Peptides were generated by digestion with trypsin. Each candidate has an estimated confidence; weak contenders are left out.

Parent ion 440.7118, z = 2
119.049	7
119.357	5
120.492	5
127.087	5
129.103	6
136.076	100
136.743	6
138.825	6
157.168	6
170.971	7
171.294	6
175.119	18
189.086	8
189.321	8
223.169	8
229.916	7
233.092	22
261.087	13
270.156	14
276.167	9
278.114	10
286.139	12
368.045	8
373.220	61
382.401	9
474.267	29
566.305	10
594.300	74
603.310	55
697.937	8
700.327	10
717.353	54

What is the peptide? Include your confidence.
YNETPTR 0.99

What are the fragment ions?
mz,ion
136.076,imm Y
373.220,y(3)
603.310,y(5)
717.353,y(6)
474.267,y(4)
175.119,y(1)
261.087,b(2)-NH3
700.327,y(6)-NH3
278.114,b(2)
276.167,y(2)

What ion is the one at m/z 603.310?
The identity of the m/z 603.310 peak is y(5): the last 5 residues (ETPTR), charge 1+.

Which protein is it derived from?
Endolytic murein transglycosylase (mltG, Q8CYJ8), residues 125 to 131.

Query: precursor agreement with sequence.
Calculation gives m/z 440.7116, hence an error of +0.5 ppm.

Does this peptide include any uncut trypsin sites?
The peptide contains none.